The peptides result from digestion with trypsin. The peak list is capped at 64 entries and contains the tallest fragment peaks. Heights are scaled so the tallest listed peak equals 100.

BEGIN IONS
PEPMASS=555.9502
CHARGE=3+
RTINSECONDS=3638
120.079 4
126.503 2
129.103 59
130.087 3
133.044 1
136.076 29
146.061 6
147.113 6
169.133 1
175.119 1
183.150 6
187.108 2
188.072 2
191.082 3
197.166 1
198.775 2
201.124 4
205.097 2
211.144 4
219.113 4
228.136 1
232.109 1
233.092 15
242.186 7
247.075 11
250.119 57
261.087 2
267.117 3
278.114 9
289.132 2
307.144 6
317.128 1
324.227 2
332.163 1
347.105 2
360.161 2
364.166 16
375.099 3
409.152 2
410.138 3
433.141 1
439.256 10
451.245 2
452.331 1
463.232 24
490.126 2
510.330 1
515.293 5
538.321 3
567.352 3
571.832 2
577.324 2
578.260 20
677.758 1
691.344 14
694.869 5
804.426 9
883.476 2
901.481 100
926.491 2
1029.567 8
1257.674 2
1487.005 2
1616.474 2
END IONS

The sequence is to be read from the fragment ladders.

Taking the precursor at m/z 555.9502 with its charge of 3+, we get a neutral mass of 1664.829 Da.

y ions: C-terminus first, starting mass water plus a proton (19.018):
y1 147.113: +128.095 = K
y2 307.144: +160.031 = C(+57.02)
y3 364.166: +57.022 = G
y4 463.232: +99.066 = V
y5 578.260: +115.028 = D
y6 691.344: +113.084 = L/I
y7 804.426: +113.082 = L/I
y8 901.481: +97.055 = P
y9 1029.567: +128.086 = K
y11 1257.674: +228.107 = possibly D + L/I, or E + V, or M + P
The gap from the last y ion to the whole peptide (MH+) is 408.16, which corresponds to residues not identified by this step

Beginning at a proton (1.007), read the b ions from the N-terminus:
b2 278.114: +277.107 = possibly N + Y
b3 409.152: +131.038 = M

From these steps alone: [gap 277.107]M[gap 228.107]KPLLDVGC[Carbamidomethyl]K. Each L may be isoleucine.

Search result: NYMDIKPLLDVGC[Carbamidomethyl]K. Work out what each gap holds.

Gap 277.107 -> NY (277.106)
Gap 228.107 -> DI (228.111)
The peptide's calculated mass is 1664.827 Da.

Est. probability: 99%
Labelled peaks: 129.10 is y1-H2O; 130.09 is y1-NH3; 133.04 is imm. C(cam); 136.08 is imm. Y; 147.11 is y1; 183.15 is internal-PL-CO; 211.14 is internal-PL; 242.19 is internal-IK; 247.08 is internal-MD; 250.12 is a2; 261.09 is b2-NH3; 278.11 is b2; 289.13 is y2-H2O; 307.14 is y2; 317.13 is internal-VGC[Carbamidomethyl]; 324.23 is internal-PLL; 360.16 is internal-MDI; 364.17 is y3; 409.15 is b3; 410.14 is internal-YMD; 439.26 is internal-PLLD; 451.25 is y8^2; 463.23 is y4; 515.29 is y9^2; 538.32 is internal-PLLDV; 571.83 is y10^2; 578.26 is y5; 691.34 is y6; 694.87 is y12^2; 804.43 is y7; 883.48 is y8-H2O; 901.48 is y8; 1029.57 is y9; 1257.67 is y11